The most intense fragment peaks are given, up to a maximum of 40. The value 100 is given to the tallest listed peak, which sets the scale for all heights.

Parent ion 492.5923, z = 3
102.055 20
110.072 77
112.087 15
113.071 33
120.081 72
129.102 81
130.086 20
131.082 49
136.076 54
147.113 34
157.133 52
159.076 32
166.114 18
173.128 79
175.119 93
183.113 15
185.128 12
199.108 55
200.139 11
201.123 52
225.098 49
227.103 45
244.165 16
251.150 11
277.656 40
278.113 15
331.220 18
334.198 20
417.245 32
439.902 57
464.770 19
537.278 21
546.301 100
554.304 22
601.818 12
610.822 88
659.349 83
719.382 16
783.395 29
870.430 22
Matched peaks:
175.119  y1
417.245  y3
554.304  y4
277.656  y4 2+
334.198  y5 2+
225.098  b2
537.278  y4-NH3
102.055  imm(E)
110.072  imm(H)
112.087  imm(R-NH3)
Candidate sequences:
1) SHQEVLDIHLER (prob. 0.90)
2) GTPEYNIALGERR (prob. 0.05)
Another sequence also explains some of the peaks.
Elemental formula: C63H102N20O21
Calculated mass: 1474.7528 Da
Intensity explained: 24%
Cleavages seen: 5 of 11
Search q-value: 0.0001
From protein: Methyltransferase domain-containing protein (VSAL_II1083, B6EPX4)
Location: 28-39
Organism: Aliivibrio salmonicida

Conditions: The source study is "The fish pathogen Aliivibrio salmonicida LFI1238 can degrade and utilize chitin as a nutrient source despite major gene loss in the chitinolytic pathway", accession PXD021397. Source organism: Aliivibrio salmonicida LFI1238. Sample conditions: strain: LFI1238; medium: minimal medium with 1% beta-chitin as sole carbon source; time: mid-exponential phase. Proteolysis: trypsin. Instrument: Q Exactive (fragmentation by HCD).